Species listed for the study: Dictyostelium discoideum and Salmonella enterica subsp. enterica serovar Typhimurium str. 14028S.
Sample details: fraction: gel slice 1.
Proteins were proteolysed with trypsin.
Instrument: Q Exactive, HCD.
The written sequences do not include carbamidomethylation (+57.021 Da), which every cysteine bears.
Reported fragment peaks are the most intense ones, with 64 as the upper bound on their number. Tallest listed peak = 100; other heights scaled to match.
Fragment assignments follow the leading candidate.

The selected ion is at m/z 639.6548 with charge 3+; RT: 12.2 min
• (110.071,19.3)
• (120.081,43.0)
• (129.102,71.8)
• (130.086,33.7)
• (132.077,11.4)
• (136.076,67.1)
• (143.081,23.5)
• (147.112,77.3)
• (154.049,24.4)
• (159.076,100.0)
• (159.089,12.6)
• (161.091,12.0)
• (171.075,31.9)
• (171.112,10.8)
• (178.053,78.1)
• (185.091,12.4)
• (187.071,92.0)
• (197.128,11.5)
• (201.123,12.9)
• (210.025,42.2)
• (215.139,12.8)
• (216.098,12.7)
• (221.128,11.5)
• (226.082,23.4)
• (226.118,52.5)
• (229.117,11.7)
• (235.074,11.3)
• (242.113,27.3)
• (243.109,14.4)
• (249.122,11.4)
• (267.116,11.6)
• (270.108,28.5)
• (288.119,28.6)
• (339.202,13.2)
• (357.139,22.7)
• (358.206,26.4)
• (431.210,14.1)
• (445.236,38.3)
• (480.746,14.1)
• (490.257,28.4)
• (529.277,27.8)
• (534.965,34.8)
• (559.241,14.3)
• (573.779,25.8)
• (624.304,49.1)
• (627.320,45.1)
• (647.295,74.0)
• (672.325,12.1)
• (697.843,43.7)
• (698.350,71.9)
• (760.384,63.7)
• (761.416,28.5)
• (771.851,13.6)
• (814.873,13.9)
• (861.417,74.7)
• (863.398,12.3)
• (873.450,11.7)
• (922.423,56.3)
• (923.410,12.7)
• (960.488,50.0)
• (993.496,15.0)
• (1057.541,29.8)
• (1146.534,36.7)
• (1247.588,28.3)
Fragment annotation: {"y1 +K": 147.112, "y3 +PN": 358.206, "y4 +S": 445.236, "y6 +SD": 647.295, "y7 +I": 760.384, "y8 +L": 873.450, "y9 +S": 960.488, "y9^2": 480.746, "y10 +P": 1057.541, "y10^2": 529.277, "b2 +NQ": 243.109, "b5 +TTN": 559.241, "b6 +I": 672.325, "y1-H2O": 129.102, "y1-NH3": 130.086, "b2-NH3": 226.082}
Top hit: NQTTNITSPSLISDSPNK
Est. probability: 0.99
Other contenders: none found
Modified residues: none | Formula: C79H133N23O32 | Precursor mass error: -3.2 ppm | Protein: Multifunctional protein pyr1-3 (pyr1-3, P20054) | Location: 1849-1866 | Precursor neutral mass: 1915.943 Da | Residues the ladder does not order: N1-Q2, T3-N5, T7-S8, S13-D14, P16-N17
Another precursor seems to contribute: DATSM[Oxidation]FTGEVYAHSNAAK (3+, m/z 639.29): b2 187.071, b3 288.119, y5 490.257, y6 627.320, y7 698.350, y8 861.417, y12 1247.588